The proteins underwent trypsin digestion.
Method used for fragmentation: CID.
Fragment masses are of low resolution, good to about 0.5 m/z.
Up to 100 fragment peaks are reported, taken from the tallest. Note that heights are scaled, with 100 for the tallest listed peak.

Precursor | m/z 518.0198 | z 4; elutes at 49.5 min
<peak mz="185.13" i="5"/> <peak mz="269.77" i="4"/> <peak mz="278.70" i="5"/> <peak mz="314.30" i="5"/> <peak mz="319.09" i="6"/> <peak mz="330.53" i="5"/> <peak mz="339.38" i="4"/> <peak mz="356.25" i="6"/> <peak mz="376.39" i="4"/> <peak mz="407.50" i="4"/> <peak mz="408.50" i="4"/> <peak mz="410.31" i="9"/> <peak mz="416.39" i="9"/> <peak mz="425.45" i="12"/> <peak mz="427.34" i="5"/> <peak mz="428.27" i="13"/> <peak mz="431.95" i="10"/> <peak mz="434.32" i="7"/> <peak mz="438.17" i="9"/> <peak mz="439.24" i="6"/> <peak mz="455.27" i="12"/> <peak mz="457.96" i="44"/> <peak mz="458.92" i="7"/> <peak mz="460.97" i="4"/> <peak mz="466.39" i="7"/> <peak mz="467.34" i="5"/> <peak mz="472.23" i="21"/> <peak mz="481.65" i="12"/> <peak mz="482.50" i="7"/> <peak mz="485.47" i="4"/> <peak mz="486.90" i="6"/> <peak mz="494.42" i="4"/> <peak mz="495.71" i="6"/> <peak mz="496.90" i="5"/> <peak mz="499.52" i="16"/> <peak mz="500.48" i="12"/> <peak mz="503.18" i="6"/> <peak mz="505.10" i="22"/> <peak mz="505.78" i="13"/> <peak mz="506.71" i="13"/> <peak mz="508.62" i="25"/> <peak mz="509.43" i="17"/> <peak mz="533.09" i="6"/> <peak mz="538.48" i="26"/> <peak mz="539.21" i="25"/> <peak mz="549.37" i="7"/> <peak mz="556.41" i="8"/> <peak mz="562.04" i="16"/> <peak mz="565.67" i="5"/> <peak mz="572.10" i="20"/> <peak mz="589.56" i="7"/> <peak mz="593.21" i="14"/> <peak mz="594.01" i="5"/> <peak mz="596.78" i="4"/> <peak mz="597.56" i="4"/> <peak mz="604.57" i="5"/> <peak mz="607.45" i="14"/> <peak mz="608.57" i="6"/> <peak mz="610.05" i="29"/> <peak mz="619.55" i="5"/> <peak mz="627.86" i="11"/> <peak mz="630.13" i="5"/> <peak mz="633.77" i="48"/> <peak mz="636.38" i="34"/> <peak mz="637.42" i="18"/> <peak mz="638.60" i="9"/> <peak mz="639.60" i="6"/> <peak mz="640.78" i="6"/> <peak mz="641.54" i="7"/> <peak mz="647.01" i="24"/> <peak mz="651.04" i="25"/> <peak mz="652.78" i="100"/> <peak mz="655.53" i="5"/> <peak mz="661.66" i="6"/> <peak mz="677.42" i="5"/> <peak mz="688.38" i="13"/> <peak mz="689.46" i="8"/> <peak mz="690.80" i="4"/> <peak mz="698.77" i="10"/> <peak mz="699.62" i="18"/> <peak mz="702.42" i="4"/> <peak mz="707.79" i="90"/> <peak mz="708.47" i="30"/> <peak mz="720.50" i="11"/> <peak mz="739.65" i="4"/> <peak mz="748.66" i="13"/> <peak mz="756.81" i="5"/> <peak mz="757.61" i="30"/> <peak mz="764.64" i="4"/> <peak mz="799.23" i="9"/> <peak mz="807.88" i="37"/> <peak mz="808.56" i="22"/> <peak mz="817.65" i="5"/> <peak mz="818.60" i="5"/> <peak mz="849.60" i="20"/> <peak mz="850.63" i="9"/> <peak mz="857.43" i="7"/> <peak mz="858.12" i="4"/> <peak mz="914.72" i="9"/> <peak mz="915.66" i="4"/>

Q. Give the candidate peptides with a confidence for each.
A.
  LGANVTVNDGK(+8.01)DLSQDAHAK(+8.01) (0.99)

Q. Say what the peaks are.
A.
356.25,b4
438.17,b5-NH3
455.27,b5
549.37,y5
593.21,y11++
633.77,y18+++
651.04,y12++
652.78,y19+++
677.42,y6
707.79,y13++
757.61,y14++
807.88,y15++
914.72,y17++

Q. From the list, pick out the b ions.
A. b4 and b5.